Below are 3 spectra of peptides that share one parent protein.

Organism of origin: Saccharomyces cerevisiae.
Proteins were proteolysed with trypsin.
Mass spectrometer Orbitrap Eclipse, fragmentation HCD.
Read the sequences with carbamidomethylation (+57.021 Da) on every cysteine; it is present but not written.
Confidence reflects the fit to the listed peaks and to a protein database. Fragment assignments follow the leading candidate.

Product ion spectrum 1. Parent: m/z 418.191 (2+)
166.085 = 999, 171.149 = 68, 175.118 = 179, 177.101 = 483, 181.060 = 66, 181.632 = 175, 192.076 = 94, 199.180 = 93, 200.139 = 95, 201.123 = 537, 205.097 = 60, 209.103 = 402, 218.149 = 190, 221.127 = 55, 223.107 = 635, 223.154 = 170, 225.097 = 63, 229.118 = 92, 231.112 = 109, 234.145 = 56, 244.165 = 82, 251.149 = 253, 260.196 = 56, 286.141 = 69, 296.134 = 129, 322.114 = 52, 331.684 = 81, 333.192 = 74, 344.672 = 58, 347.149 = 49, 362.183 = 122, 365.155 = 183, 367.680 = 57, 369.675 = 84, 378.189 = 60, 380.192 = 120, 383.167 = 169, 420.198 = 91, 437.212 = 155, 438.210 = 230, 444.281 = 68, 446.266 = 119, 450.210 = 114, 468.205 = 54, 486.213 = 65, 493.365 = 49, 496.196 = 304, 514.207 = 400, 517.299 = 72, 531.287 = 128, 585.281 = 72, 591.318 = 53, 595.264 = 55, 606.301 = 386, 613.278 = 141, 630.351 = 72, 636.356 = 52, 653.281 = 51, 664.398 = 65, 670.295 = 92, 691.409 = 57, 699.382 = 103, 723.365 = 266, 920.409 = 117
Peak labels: 166.085 is y1, 223.107 is y2, 209.103 is b2, 296.134 is b3, 383.167 is b4, 514.207 is b5, 613.278 is b6, 670.295 is b7, 205.097 is y2-H2O, 365.155 is b4-H2O, 496.196 is b5-H2O, 595.264 is b6-H2O, 486.213 is a5, 585.281 is a6
Peptide: AHSSMVGF
How sure: secure, 99%

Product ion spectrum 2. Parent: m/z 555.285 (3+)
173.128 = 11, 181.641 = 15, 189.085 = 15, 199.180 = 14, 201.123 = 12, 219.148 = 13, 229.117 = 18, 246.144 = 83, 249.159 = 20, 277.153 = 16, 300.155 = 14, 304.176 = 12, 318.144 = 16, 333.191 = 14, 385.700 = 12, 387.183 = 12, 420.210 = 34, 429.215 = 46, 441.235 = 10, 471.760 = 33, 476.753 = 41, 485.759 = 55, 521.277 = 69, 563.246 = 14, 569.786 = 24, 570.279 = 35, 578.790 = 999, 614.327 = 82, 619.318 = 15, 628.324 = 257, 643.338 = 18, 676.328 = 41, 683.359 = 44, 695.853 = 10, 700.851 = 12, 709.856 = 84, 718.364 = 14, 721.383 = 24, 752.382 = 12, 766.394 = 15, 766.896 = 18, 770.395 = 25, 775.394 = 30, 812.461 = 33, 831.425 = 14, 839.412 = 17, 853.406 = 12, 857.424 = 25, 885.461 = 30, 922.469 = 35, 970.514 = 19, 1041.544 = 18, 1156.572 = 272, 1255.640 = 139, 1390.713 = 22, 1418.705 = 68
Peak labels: 246.144 is y2, 304.176 is b2, 441.235 is b3, 570.279 is b4, 683.359 is b5, 770.395 is b6, 385.700 is b6(2+), 857.424 is b7, 429.215 is b7(2+), 970.514 is b8, 485.759 is b8(2+), 1041.544 is b9, 521.277 is b9(2+), 1156.572 is b10, 578.790 is b10(2+), 1255.640 is b11, 628.324 is b11(2+), 1418.705 is b12, 709.856 is b12(2+), 766.394 is b13(2+), 229.117 is y2-NH3, 676.328 is y6-H2O, 752.382 is b6-H2O, 839.412 is b7-H2O, 420.210 is b7-H2O(2+), 476.753 is b8-H2O(2+), 569.786 is b10-H2O(2+), 619.318 is b11-H2O(2+), 700.851 is b12-H2O(2+), 1390.713 is a12, 173.128 is int LS-CO, 201.123 is int LS, 249.159 is int YI-CO, 277.153 is int YI, 300.155 is int LAD, 766.896 is b13(2+) M+1
Peptide: FRHELSSLADVYIN
How sure: secure, 99%

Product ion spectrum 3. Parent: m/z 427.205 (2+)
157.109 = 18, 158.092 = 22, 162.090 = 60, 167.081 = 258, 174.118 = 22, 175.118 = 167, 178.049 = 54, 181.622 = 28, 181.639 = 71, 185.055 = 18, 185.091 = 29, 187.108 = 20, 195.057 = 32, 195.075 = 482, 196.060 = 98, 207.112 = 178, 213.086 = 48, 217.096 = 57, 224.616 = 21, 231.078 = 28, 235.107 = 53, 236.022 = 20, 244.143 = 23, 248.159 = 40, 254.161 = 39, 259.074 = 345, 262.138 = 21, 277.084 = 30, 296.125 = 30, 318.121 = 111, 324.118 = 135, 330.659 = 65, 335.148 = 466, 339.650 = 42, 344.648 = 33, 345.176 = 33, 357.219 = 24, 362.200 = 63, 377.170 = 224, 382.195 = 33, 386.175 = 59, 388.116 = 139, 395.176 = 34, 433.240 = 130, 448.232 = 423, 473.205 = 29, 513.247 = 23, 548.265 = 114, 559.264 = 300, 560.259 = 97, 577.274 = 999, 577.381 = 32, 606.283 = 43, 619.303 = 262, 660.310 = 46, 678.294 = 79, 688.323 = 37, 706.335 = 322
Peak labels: 248.159 is y2, 362.200 is y3, 433.240 is y4, 548.265 is y5, 619.303 is y6, 706.335 is y7, 235.107 is b2, 345.176 is y3-NH3, 688.323 is y7-H2O, 217.096 is b2-H2O, 207.112 is a2
Peptide: FSADANTK
How sure: secure, 99%

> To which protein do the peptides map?
Phosphoglycerate kinase (PGK1, P00560).

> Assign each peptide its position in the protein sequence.
FRHELSSLADVYIN (148-161), AHSSMVGF (170-177), FSADANTK (290-297).

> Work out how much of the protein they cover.
Coverage by residue: 30 of 416 (7%).